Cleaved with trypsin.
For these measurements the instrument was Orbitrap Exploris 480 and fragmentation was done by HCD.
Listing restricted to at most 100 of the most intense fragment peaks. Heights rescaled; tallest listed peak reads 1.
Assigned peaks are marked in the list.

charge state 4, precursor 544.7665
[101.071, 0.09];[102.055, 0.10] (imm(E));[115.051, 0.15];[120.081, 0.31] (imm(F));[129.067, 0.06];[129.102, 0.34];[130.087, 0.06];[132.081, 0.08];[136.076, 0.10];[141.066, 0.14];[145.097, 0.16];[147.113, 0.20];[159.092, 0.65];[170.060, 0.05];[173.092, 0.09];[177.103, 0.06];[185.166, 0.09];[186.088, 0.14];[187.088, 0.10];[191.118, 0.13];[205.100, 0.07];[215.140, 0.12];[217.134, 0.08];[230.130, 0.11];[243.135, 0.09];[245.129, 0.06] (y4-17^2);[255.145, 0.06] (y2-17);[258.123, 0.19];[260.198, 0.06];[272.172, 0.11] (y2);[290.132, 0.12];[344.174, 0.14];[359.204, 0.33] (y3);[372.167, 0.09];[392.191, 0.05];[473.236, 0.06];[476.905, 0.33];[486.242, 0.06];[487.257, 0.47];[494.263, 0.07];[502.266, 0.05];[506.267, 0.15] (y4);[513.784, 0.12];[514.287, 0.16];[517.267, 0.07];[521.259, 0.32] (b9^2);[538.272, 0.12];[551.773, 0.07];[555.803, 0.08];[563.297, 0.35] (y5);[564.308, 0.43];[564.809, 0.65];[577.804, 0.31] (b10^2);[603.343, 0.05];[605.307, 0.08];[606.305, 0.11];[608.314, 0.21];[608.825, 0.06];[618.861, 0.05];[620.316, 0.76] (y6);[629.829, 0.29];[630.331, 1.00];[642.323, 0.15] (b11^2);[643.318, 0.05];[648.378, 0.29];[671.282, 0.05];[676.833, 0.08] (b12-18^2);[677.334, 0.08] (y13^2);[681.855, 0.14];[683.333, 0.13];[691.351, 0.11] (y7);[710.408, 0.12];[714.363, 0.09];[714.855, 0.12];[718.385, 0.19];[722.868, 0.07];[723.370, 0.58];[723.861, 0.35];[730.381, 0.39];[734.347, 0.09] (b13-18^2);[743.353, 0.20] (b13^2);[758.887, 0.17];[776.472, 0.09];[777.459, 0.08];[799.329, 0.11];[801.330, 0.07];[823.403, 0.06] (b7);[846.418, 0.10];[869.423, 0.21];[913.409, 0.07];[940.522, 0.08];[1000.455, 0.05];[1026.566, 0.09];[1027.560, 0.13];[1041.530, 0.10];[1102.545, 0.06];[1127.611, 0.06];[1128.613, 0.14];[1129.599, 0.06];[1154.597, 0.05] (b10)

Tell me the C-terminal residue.
That is arginine (R).

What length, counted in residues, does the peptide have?
A total of 20 residues.

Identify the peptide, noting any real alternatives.
SKNENHIFALESDAGGFSPR [99%]
Probable second peptide in the scan: GGAWMTSYKPQYIK, 3+, precursor 543.94. Ions: 115.051 b2; 147.113 y1; 186.088 b3; 260.198 y2; 372.167 b4; 776.472 y6; 1026.566 y8; 1127.611 y9